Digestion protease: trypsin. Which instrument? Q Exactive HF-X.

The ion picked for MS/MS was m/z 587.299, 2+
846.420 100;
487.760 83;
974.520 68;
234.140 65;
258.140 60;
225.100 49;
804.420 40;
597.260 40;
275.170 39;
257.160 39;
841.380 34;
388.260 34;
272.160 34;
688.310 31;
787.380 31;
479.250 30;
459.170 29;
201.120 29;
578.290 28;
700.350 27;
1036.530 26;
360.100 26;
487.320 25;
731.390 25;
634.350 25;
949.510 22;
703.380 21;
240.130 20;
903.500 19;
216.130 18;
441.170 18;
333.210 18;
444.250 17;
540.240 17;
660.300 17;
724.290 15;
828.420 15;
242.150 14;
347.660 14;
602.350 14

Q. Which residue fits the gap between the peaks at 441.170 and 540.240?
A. The residue mass of valine (V) is 99.068, which matches the gap of 99.070.

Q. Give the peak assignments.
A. 216.130 (y2-H2O), 225.100 (b2), 333.210 (y3), 347.660 (b7^2+), 441.170 (b4), 540.240 (b5), 578.290 (p-H2O^2+), 597.260 (b6), 634.350 (y6), 841.380 (b8), 949.510 (y9), 1036.530 (y10)

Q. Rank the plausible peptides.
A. HSSEVGPFVSK [very strong, 99%]

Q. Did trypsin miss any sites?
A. It has none.

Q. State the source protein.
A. Methylglutaconyl-CoA hydratase, mitochondrial (Auh, F1LU71), residues 126 to 136.

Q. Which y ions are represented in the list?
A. y3, y6, y9 and y10.

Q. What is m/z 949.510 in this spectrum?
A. m/z 949.510 corresponds to y9, i.e. the last 9 residues (SEVGPFVSK), charge 1+.